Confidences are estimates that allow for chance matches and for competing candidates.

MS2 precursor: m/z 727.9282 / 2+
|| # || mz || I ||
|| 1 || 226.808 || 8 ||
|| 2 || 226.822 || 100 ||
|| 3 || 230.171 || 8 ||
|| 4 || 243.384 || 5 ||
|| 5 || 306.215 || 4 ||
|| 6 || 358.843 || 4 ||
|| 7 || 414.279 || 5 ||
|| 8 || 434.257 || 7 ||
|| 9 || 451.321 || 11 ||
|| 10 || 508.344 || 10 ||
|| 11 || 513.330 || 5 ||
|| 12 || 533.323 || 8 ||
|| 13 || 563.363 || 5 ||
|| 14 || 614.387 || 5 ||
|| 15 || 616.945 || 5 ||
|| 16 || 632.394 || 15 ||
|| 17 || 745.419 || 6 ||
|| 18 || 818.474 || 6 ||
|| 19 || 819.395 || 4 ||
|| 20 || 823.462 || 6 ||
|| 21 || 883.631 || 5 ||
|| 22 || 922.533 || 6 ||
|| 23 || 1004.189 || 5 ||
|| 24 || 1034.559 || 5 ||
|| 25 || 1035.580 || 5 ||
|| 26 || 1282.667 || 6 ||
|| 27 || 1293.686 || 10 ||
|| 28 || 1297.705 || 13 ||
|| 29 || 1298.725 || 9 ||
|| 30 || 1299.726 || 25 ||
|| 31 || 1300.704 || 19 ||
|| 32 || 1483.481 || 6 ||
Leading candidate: [TMTpro]-EVVWEGK[TMTpro]
Chance of being right: 99%
Formula: C55[13C]14H109N11[15N]4O18 | Monoisotopic mass: 1453.8426 Da | Error: -0.5 ppm | Backbone bonds with an ion: 6 of 6 | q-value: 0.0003
Fragment annotation:
m/z 434.257: b1+
m/z 451.321: y1+
m/z 508.344: y2+
m/z 533.323: b2+
m/z 614.387: b3-H2O+
m/z 632.394: b3+
m/z 818.474: b4+
m/z 823.462: y4+
m/z 922.533: y5+

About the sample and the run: Proteolytic enzyme: trypsin. The instrument used was Orbitrap Fusion Lumos.